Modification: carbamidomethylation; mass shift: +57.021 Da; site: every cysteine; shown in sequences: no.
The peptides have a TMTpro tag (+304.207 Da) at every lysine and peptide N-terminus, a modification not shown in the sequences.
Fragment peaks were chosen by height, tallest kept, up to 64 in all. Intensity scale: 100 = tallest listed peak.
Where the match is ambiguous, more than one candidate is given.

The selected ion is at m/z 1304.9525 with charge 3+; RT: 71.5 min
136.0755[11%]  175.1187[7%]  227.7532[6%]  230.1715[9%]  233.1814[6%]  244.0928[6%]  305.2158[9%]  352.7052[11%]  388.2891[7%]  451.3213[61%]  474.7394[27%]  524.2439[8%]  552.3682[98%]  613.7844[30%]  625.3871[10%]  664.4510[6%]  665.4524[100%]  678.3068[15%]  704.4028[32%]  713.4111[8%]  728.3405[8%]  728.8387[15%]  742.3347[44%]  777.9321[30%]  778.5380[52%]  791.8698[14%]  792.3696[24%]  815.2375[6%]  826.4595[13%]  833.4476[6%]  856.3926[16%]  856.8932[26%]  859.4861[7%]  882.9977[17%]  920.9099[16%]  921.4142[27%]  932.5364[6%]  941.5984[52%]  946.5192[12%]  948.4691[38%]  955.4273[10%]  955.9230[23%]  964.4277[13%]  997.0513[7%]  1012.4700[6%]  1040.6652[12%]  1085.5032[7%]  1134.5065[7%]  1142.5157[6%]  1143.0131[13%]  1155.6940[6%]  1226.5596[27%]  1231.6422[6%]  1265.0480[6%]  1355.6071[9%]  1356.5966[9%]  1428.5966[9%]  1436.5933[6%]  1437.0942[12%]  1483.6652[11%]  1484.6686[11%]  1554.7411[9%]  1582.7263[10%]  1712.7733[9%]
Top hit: RQDEDYDEQVEESLQ(deam)DEDDNDVYILTK (confidence 45%); else RQDEDYDEQVEESLQDEDDNDVYILTK via the M+1 peak (confidence 30%); else RQDEDYDEQVEESLQDEDDN(deam)DVYILTK (confidence 15%)
Organism: Homo sapiens
Peak assignments (top candidate): [(451.3213, "y1"), (552.3682, "y2"), (665.4524, "y3"), (778.5380, "y4"), (941.5984, "y5"), (1040.6652, "y6"), (1155.6940, "y7"), (704.4028, "b3"), (352.7052, "b3^2+"), (833.4476, "b4"), (948.4691, "b5"), (474.7394, "b5^2+"), (1226.5596, "b7"), (613.7844, "b7^2+"), (1355.6071, "b8"), (678.3068, "b8^2+"), (1483.6652, "b9"), (742.3347, "b9^2+"), (1582.7263, "b10"), (791.8698, "b10^2+"), (856.3926, "b11^2+"), (920.9099, "b12^2+"), (964.4277, "b13^2+"), (1085.5032, "b15^2+"), (1143.0131, "b16^2+"), (1265.0480, "b18^2+"), (1437.0942, "b21^2+"), (955.4273, "b13-18^2+"), (955.9230, "b13-17^2+"), (1554.7411, "a10"), (244.0928, "int(QD)"), (136.0755, "imm. Y"), (305.2158, "cleaved tag"), (792.3696, "b10^2+ iso1"), (856.8932, "b11^2+ iso1"), (921.4142, "b12^2+ iso1"), (1484.6686, "b9 iso1")]

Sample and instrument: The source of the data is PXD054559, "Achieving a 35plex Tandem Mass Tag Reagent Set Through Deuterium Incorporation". In terms of species, the sample is from Homo sapiens. Conditions of this sample: material: cells. Digestion protease: trypsin. Frag. method: HCD.